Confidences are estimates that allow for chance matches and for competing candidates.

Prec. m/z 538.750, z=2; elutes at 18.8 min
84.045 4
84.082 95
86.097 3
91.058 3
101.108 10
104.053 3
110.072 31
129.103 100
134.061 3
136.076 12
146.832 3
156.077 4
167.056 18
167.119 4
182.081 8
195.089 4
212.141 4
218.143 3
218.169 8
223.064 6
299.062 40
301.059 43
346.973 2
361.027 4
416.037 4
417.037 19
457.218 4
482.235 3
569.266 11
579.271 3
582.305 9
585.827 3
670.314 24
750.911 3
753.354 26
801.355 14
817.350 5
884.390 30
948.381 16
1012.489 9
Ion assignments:
y1 +Y	182.08
y4 +SGR	482.24
y5 +S	569.27
y6 +T	670.31
y7 +M(+15.99)	817.35
y8 +M	948.38
y7-CH4SO	753.35
y8-CH4SO	884.39
a1	101.11
imm K-NH3	84.08
imm M	104.05
imm Y	136.08
Proposed peptides:
1) KMM(+15.99)TSSGRY [toss-up, 60%]
2) KM(+15.99)MTSSGRY [long shot, 35%]
From protein: Secernin-3 (SCRN3, Q0VDG4)
Protein positions: 232-240
Species: Homo sapiens
Neutral mass: 1075.485 Da

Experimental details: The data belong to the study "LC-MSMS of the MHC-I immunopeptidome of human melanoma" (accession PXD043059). The sample was prepared from Homo sapiens. Experimental condition: extract: MHC class I immunoprecipitated peptides. No digest: the peptides were measured without adding a protease. The instrument used was orbitrap.